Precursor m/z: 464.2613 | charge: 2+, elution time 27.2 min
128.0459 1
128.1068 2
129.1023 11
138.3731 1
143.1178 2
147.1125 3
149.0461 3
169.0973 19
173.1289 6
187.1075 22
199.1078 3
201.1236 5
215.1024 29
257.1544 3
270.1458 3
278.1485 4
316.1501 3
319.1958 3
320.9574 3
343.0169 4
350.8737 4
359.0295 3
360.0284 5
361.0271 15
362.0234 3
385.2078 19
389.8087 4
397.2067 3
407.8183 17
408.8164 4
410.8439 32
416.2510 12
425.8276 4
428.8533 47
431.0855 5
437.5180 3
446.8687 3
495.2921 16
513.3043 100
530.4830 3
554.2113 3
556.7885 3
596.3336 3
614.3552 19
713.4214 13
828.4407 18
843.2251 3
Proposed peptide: VDVTPPTAK
Confidence in the match: 0.99
Elemental formula: C41H70N10O14
Monoisotopic mass: 926.5073 Da
Bonds covered: 7 of 8
Source protein: Golgi reassembly-stacking protein 2 (GORASP2, Q9H8Y8)
Organism: Homo sapiens
Precursor neutral mass: 926.508 Da
Peak annotations:
y1-H2O	129.1023
y1	147.1125
a2	187.1075
internal TP	199.1078
y2-NH3	201.1236
b2	215.1024
y5 2+	257.1544
internal PTA	270.1458
internal DVT	316.1501
y3	319.1958
b4-H2O	397.2067
y4	416.2510
y5-H2O	495.2921
y5	513.3043
y6-H2O	596.3336
y6	614.3552
y7	713.4214
y8	828.4407

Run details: The material is from Homo sapiens. Note that fragmentation was by HCD.